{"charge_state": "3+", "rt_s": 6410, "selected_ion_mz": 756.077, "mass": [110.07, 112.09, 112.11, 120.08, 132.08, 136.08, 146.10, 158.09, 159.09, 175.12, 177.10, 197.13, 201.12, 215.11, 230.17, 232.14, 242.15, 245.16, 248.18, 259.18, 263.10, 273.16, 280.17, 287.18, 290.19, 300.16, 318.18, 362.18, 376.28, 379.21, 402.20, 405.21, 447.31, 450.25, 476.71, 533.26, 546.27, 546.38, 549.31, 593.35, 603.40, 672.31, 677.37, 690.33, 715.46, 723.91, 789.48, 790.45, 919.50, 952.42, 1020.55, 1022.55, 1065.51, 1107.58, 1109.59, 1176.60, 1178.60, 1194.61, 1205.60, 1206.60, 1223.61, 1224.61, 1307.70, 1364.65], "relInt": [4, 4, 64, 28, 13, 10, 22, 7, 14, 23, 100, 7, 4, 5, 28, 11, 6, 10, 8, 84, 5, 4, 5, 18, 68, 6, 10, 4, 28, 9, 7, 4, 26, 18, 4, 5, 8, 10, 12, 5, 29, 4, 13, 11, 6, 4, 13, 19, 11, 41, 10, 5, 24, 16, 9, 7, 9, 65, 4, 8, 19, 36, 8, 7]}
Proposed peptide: [TMT6plex]-NSDGSFDLIADLWGVAK[TMT6plex] (prob. 99%)
PTMs: a TMT 6/10/11-plex tag on the N-terminus and a TMT 6/10/11-plex tag on K17
Intensity explained: 26%
Bonds covered: 11 of 16
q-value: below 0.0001
Protein: DUF1257 domain-containing protein (Synpcc7942_0418, Q31R69)
Protein positions: 61-77
Taxon: Synechococcus elongatus
Precursor neutral mass: 2265.209 Da
Order not fixed by the main ion series: N1-D3, G4-S5, F6-D7, A10-D11
Fragment annotation: 952.42: b7, 603.40: y4, 376.28: y1, 120.08: imm F, 230.17: cleaved tag, 447.31: y2, 1065.51: b8, 159.09: imm W, 789.48: y5, 690.33: b5, 546.38: y3, 1178.60: b9, 546.27: b3, 1364.65: b11, 300.16: int IAD, 672.31: b5-18

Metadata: The material is from Synechococcus elongatus PCC 7942 = FACHB-805. Sample details: strain: PCC 7942. For digestion, trypsin was used. MS used: Q Exactive HF.